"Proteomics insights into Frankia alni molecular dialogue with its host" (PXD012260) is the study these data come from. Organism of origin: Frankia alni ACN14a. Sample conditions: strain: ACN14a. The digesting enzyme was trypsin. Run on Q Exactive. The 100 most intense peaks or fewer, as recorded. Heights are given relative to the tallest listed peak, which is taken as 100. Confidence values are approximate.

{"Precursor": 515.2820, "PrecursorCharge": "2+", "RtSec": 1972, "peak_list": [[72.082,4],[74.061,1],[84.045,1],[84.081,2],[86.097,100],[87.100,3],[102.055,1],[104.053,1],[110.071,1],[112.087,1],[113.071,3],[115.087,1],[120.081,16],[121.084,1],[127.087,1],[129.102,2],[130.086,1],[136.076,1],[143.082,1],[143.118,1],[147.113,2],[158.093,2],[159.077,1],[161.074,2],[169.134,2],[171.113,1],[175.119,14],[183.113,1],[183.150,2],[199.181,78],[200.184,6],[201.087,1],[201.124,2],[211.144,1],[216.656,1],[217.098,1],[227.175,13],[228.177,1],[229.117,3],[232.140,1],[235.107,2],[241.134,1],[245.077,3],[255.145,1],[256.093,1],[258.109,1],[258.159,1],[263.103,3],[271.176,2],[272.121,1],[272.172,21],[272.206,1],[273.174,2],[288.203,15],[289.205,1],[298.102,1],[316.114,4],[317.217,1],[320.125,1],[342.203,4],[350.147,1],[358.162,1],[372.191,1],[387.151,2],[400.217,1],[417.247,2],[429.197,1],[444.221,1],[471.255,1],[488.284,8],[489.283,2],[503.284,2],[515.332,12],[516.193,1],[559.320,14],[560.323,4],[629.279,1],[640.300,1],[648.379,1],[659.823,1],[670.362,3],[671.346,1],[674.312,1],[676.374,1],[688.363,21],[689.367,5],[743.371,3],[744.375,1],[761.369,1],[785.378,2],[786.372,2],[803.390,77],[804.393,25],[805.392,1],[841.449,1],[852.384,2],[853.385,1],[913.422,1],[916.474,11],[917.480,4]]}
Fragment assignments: y1 175.12 | y2 288.20 | y3 417.25 | y4 488.28 | y5 559.32 | y6 688.36 | y7 803.39 | y8 916.47 | b2 227.18 | b3 342.20 | y1-NH3 158.09 | y2-NH3 271.18 | y3-NH3 400.22 | y4-NH3 471.26 | y7-H2O 785.38 | a2 199.18 | internal AA-CO 115.09 | internal AA 143.08 | internal EA 201.09 | internal ID-CO 201.12 | internal ID 229.12 | internal DE 245.08 | internal DEA-H2O 298.10 | internal DEA 316.11 | internal IDE 358.16 | internal DEAA 387.15 | internal IDEA 429.20 | Imm-E-H2O 84.05 | Imm-L/I 86.10 | Imm-E 102.06 | Imm-R-NH3 112.09 | Imm-L/I iso1 87.10 | a2 iso1 200.18 | b2 iso1 228.18 | y2 iso1 289.21 | y4 iso1 489.28 | y5 iso1 560.32 | y6 iso1 689.37 | y7 iso1 804.39 | y7 iso2 805.39 | y8 iso1 917.48
Proposed sequence: IIDEAAELR [confident]
Modified residues: none | Molecular formula: C44H76N12O16 | Calculated mass: 1028.5502 Da | Mass error: -0.8 ppm | Matched intensity: 79% | Species: Frankia alni | Neutral mass: 1028.549 Da